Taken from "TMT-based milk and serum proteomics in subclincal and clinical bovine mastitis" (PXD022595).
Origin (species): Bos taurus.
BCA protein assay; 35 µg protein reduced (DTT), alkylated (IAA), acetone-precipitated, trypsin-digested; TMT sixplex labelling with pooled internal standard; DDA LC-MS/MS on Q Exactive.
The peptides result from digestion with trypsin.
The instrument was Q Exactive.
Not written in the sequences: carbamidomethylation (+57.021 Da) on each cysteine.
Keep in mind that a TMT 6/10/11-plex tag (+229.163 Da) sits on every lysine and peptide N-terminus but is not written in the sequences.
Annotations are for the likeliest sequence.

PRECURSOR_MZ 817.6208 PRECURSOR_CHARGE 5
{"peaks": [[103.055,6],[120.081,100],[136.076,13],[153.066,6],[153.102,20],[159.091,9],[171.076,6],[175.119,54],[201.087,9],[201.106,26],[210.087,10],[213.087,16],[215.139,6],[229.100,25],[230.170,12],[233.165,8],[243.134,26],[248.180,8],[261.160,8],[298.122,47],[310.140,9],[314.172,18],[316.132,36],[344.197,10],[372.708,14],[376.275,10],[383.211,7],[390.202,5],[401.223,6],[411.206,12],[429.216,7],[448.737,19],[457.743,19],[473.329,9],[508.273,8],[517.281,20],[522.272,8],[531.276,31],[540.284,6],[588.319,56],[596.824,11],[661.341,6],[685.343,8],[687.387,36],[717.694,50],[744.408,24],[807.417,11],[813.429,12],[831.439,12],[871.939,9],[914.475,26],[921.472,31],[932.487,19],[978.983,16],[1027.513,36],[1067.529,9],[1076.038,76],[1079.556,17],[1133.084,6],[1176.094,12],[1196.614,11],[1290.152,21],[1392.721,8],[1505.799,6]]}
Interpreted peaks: y1 +R at 175.119, y9 at 1196.614, y12++ +FNR at 807.417, y13++ +E at 871.939, y14++ +V at 921.472, y15++ +D at 978.983, y16++ +P at 1027.513, y16+++ at 685.343, y17++ +P at 1076.038, y17+++ at 717.694, y19++ +SL at 1176.094, y21++ +PM at 1290.152, b3 +GTE at 517.281, b4 +A at 588.319, b5 +V at 687.387, b6 +G at 744.408, b7 +S at 831.439, b8 +T at 932.487, b9 +F at 1079.556, b12 +LEA at 1392.721, b13 +I at 1505.799, y6-H2O++ at 411.206, y17-NH3++ at 1067.529, b7-H2O at 813.429, b8-H2O at 914.475, internal EA at 201.087, internal PM-CO at 201.106, internal PD at 213.087, internal LE-CO at 215.139, internal PM at 229.100, internal FL-CO at 233.165, internal LE at 243.134, internal FL at 261.160, internal PMS-H2O at 298.122, internal PPD at 310.140, internal LEA at 314.172, internal PMS at 316.132, internal FLE at 390.202, internal IPMS at 429.216, immonium F at 120.081, immonium Y at 136.076, tag ion at 230.170
Top candidate: GTEAVGSTFLEAIPMSLPPDVEFNRPFLCILYDR (99%)
PTMs: only the fixed ones
Formula: C183[13C]4H288N43[15N]O54S2
Calculated mass: 4083.0689 Da
Explained intensity: 80%
Bonds covered: 18 of 33
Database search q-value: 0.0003
Protein match: Alpha-1-antiproteinase (SERPINA1, P34955)
Position in protein: 366-399
Observed mass: 4083.068 Da
Stretches of unproven order: G1-E3, L10-A12, P14-M15, S16-L17, F23-R25, P26-D33